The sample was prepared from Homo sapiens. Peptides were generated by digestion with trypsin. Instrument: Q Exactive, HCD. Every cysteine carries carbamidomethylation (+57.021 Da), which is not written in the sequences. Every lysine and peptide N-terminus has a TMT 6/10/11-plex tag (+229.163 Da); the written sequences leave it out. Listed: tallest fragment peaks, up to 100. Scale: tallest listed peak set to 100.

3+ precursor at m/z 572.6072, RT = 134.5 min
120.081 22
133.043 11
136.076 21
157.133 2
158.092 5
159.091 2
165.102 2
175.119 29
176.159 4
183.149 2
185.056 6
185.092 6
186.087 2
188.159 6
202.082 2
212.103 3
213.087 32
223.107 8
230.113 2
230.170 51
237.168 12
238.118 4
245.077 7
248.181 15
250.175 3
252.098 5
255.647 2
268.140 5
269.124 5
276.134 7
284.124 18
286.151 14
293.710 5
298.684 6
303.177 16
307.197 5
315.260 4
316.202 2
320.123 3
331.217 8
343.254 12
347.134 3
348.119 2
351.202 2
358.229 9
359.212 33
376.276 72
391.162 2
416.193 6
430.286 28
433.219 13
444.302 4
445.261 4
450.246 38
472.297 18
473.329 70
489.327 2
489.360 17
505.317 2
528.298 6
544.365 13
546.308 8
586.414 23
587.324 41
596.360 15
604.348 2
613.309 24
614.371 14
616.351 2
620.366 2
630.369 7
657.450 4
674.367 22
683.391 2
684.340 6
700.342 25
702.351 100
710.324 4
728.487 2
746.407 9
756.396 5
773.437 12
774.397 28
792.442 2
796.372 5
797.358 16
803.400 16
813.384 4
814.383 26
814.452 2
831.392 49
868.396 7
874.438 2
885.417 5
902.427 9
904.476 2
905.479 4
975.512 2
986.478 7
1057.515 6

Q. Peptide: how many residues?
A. The peptide is 12 residues long.

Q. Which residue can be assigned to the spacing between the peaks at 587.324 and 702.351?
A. For a gap of 115.027, the match is aspartate (D), with residue mass 115.027.

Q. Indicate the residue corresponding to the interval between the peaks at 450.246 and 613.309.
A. Subtraction gives 163.063, which matches the residue mass of tyrosine (Y) (163.063).

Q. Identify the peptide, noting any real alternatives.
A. EIDDEANSYFQR
Est. probability: 99%

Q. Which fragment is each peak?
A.
702.351	b4
230.170	cleaved tag
831.392	b5
587.324	b3
450.246	y3
359.212	b1
175.119	y1
814.383	y6
700.342	y5
613.309	y4
120.081	imm F
136.076	imm Y
472.297	b2
303.177	y2
803.400	a5
797.358	y6-NH3
286.151	y2-NH3
433.219	y3-NH3
902.427	b6
331.217	a1
276.134	int. FQ
868.396	y7-NH3
245.077	int. DE
684.340	b4-H2O
796.372	y6-H2O
885.417	y7
158.092	y1-NH3
813.384	b5-H2O
444.302	a2
202.082	int. NS
874.438	a6
186.087	int. AN
Probably co-isolated: QSTQVMAASM(+15.99)SAFDPLK (4+, m/z 572.31): y1 376.276, b2 445.261, y2 489.360, b3 546.308, y3 586.414, b4 674.367, b5 773.437, b6 904.476, b7 975.512